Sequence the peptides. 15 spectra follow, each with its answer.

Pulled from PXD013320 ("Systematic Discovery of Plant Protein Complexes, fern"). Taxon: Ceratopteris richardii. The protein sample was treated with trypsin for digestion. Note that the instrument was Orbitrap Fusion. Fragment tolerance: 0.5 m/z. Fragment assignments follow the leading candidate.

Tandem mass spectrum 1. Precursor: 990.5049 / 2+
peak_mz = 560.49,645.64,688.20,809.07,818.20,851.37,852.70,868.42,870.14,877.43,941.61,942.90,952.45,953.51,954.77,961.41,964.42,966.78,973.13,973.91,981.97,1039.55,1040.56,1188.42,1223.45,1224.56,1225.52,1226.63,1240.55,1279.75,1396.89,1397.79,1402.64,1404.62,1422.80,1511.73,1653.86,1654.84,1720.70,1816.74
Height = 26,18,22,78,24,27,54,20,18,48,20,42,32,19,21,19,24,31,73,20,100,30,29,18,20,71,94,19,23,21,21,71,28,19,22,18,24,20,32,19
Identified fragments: {"560.49": "y5", "851.37": "y7 +QY", "952.45": "y8 +T", "1039.55": "y9 +S", "1224.56": "y11 +GQ", "1396.89": "y13 +TA", "1653.86": "y16 +GSI", "877.43": "y17(2+) +V", "941.61": "b10", "1720.70": "b17", "1240.55": "b13-17", "1402.64": "b14-18", "1816.74": "b18-17", "981.97": "precursor-18(2+)", "953.51": "y8 isotope", "1654.84": "y16 isotope"}
Potential peptides:
#1 QVVGSITAGQSTQYGNEIK (99%)
PTMs: none
Chemical formula: C84H138N24O31
Monoisotopic mass: 1978.9960 Da
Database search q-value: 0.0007

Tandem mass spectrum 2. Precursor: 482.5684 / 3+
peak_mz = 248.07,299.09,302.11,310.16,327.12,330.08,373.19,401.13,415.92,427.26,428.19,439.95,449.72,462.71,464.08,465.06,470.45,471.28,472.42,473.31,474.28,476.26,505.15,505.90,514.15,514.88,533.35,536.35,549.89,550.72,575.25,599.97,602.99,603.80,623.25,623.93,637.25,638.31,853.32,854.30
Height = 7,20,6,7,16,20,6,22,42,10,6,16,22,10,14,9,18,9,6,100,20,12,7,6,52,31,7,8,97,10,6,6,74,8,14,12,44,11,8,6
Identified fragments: {"248.07": "y2 +TK", "476.26": "y4 +ID", "575.25": "y5 +V", "449.72": "y8(2+) +HGE", "514.15": "y9(2+) +E", "549.89": "y10(2+) +A", "623.25": "y11(2+) +F", "415.92": "y11(3+)", "439.95": "y12(3+) +A", "599.97": "b11(2+)", "330.08": "b3-18", "401.13": "b4-18", "853.32": "b8-18", "427.26": "b8-18(2+)", "533.35": "b10-18(2+)"}
Potential peptides:
#1 EAFAEHGEVIDTK (99%)
PTMs: none
Chemical formula: C63H96N16O23
Monoisotopic mass: 1444.6834 Da
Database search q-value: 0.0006

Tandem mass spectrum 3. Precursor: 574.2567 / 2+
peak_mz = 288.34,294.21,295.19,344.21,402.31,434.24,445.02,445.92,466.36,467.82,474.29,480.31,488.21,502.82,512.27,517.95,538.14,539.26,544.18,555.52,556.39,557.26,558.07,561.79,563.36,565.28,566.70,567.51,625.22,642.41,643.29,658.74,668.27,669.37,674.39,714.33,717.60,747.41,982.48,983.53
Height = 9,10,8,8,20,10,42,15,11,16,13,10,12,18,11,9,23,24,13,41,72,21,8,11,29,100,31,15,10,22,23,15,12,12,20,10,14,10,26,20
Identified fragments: {"294.21": "y2 +QF", "480.31": "y4 +GE", "714.33": "y6 +FS", "434.24": "b4", "668.27": "b6 +FS", "982.48": "b9 +GEQ", "563.36": "b5-18", "565.28": "precursor-18(2+)", "983.53": "b9 isotope"}
Potential peptides:
#1 FGQTFSGEQF (99%)
PTMs: none
Chemical formula: C53H70N12O17
Monoisotopic mass: 1146.4982 Da
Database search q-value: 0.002

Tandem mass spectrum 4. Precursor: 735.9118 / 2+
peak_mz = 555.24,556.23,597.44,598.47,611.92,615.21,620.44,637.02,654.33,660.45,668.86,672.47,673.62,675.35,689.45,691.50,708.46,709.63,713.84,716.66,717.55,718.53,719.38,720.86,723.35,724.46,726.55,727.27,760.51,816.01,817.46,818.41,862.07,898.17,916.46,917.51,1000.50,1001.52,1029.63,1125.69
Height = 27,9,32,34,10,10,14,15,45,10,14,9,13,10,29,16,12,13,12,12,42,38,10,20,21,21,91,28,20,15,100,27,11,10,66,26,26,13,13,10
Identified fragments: {"689.45": "y6", "760.51": "y7 +A", "817.46": "y8 +G", "916.46": "y9 +V", "1029.63": "y10 +L", "637.02": "y12(2+) +DQ", "555.24": "b5", "654.33": "b6 +V", "726.55": "precursor-18(2+)", "556.23": "b5 isotope", "818.41": "y8 isotope", "917.51": "y9 isotope"}
Potential peptides:
#1 VVDQLVGADVQSLK (90%)
PTMs: none
Chemical formula: C64H111N17O22
Monoisotopic mass: 1469.8090 Da
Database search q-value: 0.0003

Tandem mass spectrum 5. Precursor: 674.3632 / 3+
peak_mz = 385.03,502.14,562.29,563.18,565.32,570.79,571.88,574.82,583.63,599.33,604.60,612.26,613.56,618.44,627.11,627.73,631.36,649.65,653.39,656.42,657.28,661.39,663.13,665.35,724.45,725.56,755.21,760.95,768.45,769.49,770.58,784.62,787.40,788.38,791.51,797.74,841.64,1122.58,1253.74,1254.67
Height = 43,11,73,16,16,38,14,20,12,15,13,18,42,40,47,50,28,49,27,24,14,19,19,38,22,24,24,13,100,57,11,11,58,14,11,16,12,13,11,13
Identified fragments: {"768.45": "y8", "385.03": "y8(2+)", "649.65": "y13(2+)", "724.45": "b7", "570.79": "b11(2+)", "1253.74": "b12 +L", "627.73": "b12(2+)", "725.56": "b14(2+) +PV", "760.95": "b15(2+) +A", "653.39": "y7-18", "1122.58": "b11-18", "618.44": "b12-18(2+)", "769.49": "y8 isotope"}
Potential peptides:
#1 VSHSSLLPDGM(ox)LPVAPSAVK (90%)
PTMs: oxidation on M11
Chemical formula: C89H149N23O28S
Monoisotopic mass: 2020.0663 Da
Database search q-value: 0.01

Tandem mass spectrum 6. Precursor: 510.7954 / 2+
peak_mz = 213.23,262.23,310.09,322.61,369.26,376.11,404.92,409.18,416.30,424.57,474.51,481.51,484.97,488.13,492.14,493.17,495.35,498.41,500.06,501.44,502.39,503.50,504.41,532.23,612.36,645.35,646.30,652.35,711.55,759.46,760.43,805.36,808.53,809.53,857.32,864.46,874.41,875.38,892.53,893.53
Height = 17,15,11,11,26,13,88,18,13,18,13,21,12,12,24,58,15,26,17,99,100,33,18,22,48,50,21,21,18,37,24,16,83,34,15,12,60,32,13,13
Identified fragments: {"262.23": "y2 +DK", "376.11": "y3 +N", "652.35": "y5 +YL", "864.46": "y7 +LV", "369.26": "b3 +RLV", "532.23": "b4 +Y", "645.35": "b5 +L", "759.46": "b6 +N", "874.41": "b7 +D", "501.44": "precursor-18(2+)", "646.30": "b5 isotope", "875.38": "b7 isotope"}
Potential peptides:
#1 RLVYLNDK (98%)
PTMs: none
Chemical formula: C46H77N13O13
Monoisotopic mass: 1019.5764 Da
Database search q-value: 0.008

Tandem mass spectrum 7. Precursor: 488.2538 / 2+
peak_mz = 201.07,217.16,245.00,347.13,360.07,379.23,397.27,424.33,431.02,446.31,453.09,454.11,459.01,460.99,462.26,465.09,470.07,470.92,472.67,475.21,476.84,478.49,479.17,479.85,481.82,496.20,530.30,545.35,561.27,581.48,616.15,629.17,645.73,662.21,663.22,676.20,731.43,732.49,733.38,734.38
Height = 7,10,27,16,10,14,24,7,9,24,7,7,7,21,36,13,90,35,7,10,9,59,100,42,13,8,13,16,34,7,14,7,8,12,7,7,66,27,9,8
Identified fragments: {"347.13": "y3 +SIK", "446.31": "y4 +V", "545.35": "y5 +V", "731.43": "y7 +DA", "245.00": "b2 +DE", "360.07": "b3 +D", "431.02": "b4 +A", "530.30": "b5 +V", "629.17": "b6 +V", "217.16": "a2", "479.17": "precursor-18(2+)", "732.49": "y7 isotope"}
Potential peptides:
#1 DEDAVVSIK (99%)
PTMs: none
Chemical formula: C41H70N10O17
Monoisotopic mass: 974.4920 Da
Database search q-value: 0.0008

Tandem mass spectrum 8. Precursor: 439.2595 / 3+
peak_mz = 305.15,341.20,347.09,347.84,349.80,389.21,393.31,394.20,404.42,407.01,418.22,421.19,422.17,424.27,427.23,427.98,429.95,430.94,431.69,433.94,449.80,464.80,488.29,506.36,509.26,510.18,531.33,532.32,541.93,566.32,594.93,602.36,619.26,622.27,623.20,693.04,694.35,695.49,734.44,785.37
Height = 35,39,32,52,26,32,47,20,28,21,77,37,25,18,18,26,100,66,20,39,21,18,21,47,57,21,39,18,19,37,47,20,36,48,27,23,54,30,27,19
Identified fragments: {"305.15": "y3 +ASK", "418.22": "y4 +L", "531.33": "y5 +L", "694.35": "y6 +Y", "347.84": "y6(2+)", "404.42": "y7(2+) +I", "488.29": "y9(2+) +PA", "341.20": "b3 +KPD", "509.26": "b5 +PA", "622.27": "b6 +I", "785.37": "b7 +Y", "393.31": "b7(2+)", "449.80": "b8(2+) +L", "506.36": "b9(2+) +L", "541.93": "b10(2+) +A", "510.18": "b5 isotope", "532.32": "y5 isotope", "695.49": "y6 isotope"}
Potential peptides:
#1 KPDPAIYLLASK (99%)
PTMs: none
Chemical formula: C62H102N14O17
Monoisotopic mass: 1314.7547 Da
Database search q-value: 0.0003

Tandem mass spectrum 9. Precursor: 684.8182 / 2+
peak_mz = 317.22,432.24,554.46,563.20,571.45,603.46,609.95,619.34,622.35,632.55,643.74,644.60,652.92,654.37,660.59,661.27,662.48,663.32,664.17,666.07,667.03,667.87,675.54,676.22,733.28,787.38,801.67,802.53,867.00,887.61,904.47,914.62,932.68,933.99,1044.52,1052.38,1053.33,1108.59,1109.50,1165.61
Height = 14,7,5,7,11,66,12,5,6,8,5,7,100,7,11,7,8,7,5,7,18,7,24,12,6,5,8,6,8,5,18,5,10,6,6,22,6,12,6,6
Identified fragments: {"317.22": "y3 +LGK", "432.24": "y4 +D", "563.20": "y5 +M", "662.48": "y6 +V", "733.28": "y7 +A", "904.47": "y9 +GN", "1108.59": "y11 +GM(ox)", "603.46": "y12(2+) +P", "1052.38": "b10", "1165.61": "b11 +L", "619.34": "b6-17", "1053.33": "b10 isotope", "1109.50": "y11 isotope"}
Potential peptides:
#1 YPGM(ox)GNAVMDLGK (99%)
PTMs: oxidation on M4
Chemical formula: C58H93N15O19S2
Monoisotopic mass: 1367.6214 Da
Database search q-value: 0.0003

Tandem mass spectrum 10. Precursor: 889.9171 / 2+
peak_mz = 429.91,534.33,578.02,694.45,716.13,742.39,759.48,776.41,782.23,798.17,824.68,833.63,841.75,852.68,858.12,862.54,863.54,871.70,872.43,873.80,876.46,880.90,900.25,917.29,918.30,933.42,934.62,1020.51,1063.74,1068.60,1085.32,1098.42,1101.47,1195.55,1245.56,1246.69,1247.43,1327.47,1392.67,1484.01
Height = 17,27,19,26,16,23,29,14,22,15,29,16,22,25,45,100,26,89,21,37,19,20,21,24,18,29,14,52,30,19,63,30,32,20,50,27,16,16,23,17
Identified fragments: {"694.45": "y5", "862.54": "y7 +PA", "933.42": "y8 +A", "1020.51": "y9 +S", "1245.56": "y11 +PQ", "716.13": "y13(2+) +NA", "534.33": "b5", "759.48": "b7 +PQ", "917.29": "b9 +SA", "1085.32": "b11 +PA", "742.39": "b7-17", "900.25": "b9-17", "1068.60": "b11-17", "880.90": "precursor-18(2+)", "863.54": "y7 isotope", "934.62": "y8 isotope", "1246.69": "y11 isotope"}
Potential peptides:
#1 GYQNAPQSAPAPQFM(ox)R (90%)
PTMs: oxidation on M15
Chemical formula: C77H115N23O24S
Monoisotopic mass: 1777.8206 Da
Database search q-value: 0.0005

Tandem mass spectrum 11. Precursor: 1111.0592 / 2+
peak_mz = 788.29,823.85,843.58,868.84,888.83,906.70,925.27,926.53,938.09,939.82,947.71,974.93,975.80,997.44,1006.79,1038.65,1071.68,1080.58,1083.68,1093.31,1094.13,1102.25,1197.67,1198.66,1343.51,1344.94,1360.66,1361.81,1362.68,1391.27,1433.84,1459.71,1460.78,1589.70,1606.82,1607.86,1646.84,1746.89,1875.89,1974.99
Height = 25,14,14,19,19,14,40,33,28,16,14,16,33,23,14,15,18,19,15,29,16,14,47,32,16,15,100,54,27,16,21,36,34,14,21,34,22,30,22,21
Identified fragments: {"788.29": "y7", "1083.68": "y10 +SAH", "1197.67": "y11 +N", "1360.66": "y12 +Y", "1459.71": "y13 +V", "1606.82": "y14 +F", "868.84": "y15(2+) +E", "975.80": "y17(2+) +TL", "1433.84": "b13", "1646.84": "b15 +NV", "823.85": "b15(2+)", "938.09": "b17(2+) +VE", "1589.70": "y14-17", "843.58": "b8-18", "925.27": "y8 or y16(2+)", "1102.25": "precursor-18(2+)", "1198.66": "y11 isotope", "1361.81": "y12 isotope", "1460.78": "y13 isotope"}
Potential peptides:
#1 VGDTLEFVYNSAHNVVEVTK (99%)
PTMs: none
Chemical formula: C99H153N25O33
Monoisotopic mass: 2220.1063 Da
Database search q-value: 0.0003

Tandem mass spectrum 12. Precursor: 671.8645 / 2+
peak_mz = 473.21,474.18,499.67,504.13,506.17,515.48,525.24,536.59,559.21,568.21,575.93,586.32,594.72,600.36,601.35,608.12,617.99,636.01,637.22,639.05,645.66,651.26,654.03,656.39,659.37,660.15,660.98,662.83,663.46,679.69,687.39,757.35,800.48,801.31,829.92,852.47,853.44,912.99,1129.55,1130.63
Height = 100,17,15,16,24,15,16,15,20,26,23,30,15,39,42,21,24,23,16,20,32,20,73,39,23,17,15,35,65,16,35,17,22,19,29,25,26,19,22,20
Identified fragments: {"473.21": "y4", "586.32": "y5 +I", "687.39": "y6 +T", "800.48": "y7 +I", "1129.55": "y10 +DTL", "656.39": "b6", "757.35": "b7 +T", "525.24": "b5-18", "852.47": "b8-18", "853.44": "b8-17", "662.83": "precursor-18(2+)", "474.18": "y4 isotope", "1130.63": "y10 isotope"}
Potential peptides:
#1 NVDTLITIPNDK (90%)
PTMs: none
Chemical formula: C58H99N15O21
Monoisotopic mass: 1341.7140 Da
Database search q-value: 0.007

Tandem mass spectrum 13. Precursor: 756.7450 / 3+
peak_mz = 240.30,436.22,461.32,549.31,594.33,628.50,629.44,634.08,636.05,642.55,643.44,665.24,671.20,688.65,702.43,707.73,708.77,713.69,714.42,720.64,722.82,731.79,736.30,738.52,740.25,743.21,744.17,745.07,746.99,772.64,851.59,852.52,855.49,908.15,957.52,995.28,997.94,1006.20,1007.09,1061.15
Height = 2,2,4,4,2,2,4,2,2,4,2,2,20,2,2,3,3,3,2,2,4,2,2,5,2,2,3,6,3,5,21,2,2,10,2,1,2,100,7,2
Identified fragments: {"461.32": "y4", "722.82": "y15(2+)", "772.64": "y16(2+) +V", "851.59": "y18(2+) +GT", "908.15": "y19(2+) +I", "957.52": "y20(2+) +V", "1006.20": "y21(2+) +P", "671.20": "y21(3+)"}
Potential peptides:
#1 EKPVIGTVSAVGPGTLGEDGTRK (90%)
PTMs: none
Chemical formula: C97H166N28O34
Monoisotopic mass: 2267.2121 Da
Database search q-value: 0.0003

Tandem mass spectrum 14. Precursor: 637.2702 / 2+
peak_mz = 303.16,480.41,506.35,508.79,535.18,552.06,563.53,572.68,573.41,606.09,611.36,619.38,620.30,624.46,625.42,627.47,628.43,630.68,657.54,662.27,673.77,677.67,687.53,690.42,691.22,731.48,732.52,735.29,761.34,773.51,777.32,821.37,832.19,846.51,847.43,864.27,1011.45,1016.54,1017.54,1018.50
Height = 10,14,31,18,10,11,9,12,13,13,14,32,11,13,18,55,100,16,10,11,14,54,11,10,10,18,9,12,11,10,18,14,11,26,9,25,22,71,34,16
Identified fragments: {"606.09": "y6", "777.32": "y8 +GN", "864.27": "y9 +S", "1011.45": "y10 +F", "506.35": "y10(2+)", "628.43": "precursor-18(2+)"}
Potential peptides:
#1 FDFSGNGESEGK (90%)
PTMs: none
Chemical formula: C54H76N14O22
Monoisotopic mass: 1272.5259 Da
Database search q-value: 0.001

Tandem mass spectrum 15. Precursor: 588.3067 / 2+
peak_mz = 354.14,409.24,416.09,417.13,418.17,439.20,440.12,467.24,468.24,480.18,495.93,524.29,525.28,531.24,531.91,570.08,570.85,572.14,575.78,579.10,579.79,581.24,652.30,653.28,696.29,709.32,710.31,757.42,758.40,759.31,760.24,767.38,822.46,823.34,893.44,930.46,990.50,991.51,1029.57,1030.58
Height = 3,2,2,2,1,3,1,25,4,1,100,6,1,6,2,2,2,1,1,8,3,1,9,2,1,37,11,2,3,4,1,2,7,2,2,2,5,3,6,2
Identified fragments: {"409.24": "y3 +YVK", "652.30": "y6 +GDA", "709.32": "y7 +G", "822.46": "y8 +L", "893.44": "y9 +A", "990.50": "y10 +P", "495.93": "y10(2+)", "531.24": "y11(2+) +A", "354.14": "b5", "467.24": "b6 +L", "524.29": "b7 +G", "581.24": "b8 +G", "696.29": "b9 +D", "767.38": "b10 +A", "930.46": "b11 +Y", "1029.57": "b12 +V", "439.20": "a6", "468.24": "b6 isotope", "525.28": "b7 isotope", "653.28": "y6 isotope", "710.31": "y7 isotope", "823.34": "y8 isotope", "991.51": "y10 isotope", "1030.58": "b12 isotope"}
Potential peptides:
#1 GGAPALGGDAYVK (99%)
PTMs: none
Chemical formula: C52H82N14O17
Monoisotopic mass: 1174.5982 Da
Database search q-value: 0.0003